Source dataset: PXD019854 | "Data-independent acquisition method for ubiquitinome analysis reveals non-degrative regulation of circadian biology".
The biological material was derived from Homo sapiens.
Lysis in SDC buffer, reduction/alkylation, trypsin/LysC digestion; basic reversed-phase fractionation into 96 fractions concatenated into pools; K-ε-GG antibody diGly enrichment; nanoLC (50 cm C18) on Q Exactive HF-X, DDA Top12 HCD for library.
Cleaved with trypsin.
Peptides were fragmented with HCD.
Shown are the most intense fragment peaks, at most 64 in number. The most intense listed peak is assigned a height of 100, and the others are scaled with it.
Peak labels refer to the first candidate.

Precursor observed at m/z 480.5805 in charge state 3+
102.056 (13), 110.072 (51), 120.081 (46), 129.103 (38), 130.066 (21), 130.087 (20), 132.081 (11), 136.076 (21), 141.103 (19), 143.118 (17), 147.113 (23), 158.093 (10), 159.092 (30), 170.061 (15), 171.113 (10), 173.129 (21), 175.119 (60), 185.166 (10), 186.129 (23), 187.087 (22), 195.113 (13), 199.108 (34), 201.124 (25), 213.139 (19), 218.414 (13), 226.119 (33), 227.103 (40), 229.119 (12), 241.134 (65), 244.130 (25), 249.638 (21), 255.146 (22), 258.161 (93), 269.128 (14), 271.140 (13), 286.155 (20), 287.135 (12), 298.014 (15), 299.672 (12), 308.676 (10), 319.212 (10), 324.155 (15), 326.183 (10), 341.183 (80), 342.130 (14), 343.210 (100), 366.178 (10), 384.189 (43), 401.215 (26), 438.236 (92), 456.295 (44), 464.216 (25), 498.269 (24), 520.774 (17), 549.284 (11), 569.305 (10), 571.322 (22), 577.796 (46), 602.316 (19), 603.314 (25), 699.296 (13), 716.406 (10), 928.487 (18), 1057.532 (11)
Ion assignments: 175.119 y1; 343.210 y3; 456.295 y4; 571.322 y5; 928.487 y7; 1057.532 y8; 577.796 y9^2; 286.155 b2; 158.093 y1-NH3; 326.183 y3-NH3; 258.161 a2; 342.130 int PED; 699.296 int PEDK[GG]D; 102.056 E immonium; 159.092 W immonium
Peptide call: WVPEDK[GG]DIPAR (99%)
PTMs: a diglycine remnant of ubiquitin on K6
Molecular formula: C64H98N18O20
Precursor mass error: -0.6 ppm
Explained intensity: 30%
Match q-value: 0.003
Source protein: Eukaryotic translation initiation factor 3 subunit B (EIF3B, P55884)
Position in protein: 482-492
Protein's organism: Homo sapiens
Observed mass: 1438.720 Da
Cleavage: one end was not made by the enzyme
Stretches of unproven order: W1-V2, D5-K6, P9-A10